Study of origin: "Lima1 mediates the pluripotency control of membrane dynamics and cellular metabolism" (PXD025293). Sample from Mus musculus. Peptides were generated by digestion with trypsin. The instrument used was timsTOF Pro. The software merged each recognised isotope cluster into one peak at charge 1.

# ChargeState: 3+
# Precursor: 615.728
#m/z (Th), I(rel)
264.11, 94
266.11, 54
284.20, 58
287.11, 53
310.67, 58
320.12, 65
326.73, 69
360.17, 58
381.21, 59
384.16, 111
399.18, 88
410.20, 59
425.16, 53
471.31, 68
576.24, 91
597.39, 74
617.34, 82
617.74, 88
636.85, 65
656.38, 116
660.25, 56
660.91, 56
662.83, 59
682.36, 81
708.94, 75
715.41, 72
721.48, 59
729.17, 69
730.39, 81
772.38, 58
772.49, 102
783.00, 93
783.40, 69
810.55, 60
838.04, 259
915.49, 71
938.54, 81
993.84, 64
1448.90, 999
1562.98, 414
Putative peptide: GLLLPVRTLLIKFFSK - strong, 90%
Modifications: none
Calculated monoisotopic mass: 1844.1652 Da
Explained intensity: 37%
Species: Mus musculus
Peak annotations:
* 1448.90 = y12
* 838.04 = y14^2
* 656.38 = y5
* 772.49 = y13-18^2
* 381.21 = y3
* 284.20 = b3